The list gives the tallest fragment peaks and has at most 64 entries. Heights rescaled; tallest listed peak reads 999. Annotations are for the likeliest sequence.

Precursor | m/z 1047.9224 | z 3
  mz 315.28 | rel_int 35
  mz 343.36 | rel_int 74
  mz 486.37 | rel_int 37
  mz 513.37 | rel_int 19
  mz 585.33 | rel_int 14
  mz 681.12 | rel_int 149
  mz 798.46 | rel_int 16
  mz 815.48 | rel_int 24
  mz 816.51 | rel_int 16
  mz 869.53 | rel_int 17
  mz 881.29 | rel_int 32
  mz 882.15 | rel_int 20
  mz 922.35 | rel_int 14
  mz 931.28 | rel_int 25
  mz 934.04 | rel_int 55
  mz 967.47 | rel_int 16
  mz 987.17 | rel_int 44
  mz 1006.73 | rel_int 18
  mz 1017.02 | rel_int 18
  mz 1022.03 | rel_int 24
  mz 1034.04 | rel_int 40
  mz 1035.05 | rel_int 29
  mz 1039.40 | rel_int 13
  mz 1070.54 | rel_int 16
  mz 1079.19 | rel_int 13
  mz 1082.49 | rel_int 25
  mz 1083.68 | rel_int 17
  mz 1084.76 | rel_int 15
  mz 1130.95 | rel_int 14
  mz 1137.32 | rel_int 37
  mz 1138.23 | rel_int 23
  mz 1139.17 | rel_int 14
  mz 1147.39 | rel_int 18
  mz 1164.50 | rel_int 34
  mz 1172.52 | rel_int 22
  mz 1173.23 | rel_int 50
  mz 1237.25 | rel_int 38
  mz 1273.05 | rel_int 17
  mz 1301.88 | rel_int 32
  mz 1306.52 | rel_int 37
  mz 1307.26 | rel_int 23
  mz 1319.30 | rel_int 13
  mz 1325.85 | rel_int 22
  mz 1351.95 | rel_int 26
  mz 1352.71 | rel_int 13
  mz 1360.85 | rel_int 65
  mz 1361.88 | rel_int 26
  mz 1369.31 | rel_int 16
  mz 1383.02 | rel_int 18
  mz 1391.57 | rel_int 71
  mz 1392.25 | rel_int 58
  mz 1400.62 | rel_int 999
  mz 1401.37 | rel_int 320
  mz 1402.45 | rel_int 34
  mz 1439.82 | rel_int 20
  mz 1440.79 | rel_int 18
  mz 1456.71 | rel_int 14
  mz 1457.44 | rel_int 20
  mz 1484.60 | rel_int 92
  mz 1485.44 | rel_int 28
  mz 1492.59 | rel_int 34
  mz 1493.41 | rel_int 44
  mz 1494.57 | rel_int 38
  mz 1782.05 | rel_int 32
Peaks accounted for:
y7+ 815.48
y8++ +R 486.37
y11+ +FLE 1360.85
y11++ 681.12
y15++ 881.29
y17++ +LV 987.17
y20++ +SNV 1137.32
y22++ +EA 1237.25
y25++ +TGA 1351.95
y26++ +P 1400.62
y26+++ 934.04
b1+ +[+229.1629]-I 343.36
b16+ 1782.05
b23++ 1325.85
b26++ +AFV 1484.60
y26-H2O++ 1391.57
a1+ 315.28
y7+ isotope 816.51
y11+ isotope 1361.88
Match: [+229.1629]-IPTGAEASNVLVGEVDFLERPIIAFVR
Reliability: 99%
Next best: n/a
PTMs: a TMT 6/10/11-plex tag on the N-terminus; Formula: C141[13C]4H234N35[15N]O41; Precursor error: +0.5 ppm; Protein match: Sodium bicarbonate cotransporter 3 (SLC4A7, Q9Y6M7); Order not shown by the fragments: T3-A5, E6-A7, S8-V10, L11-V12, G13-D16, F17-E19, P21-I23, A24-V26

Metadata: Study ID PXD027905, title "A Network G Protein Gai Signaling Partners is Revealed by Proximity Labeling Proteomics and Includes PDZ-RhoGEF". The sample analysed here came from Homo sapiens. Peptides were produced with trypsin as the protease. The mass spectrometer used was Orbitrap Fusion, with CID as the fragmentation method. Fragment masses are of low resolution, good to about 0.5 m/z.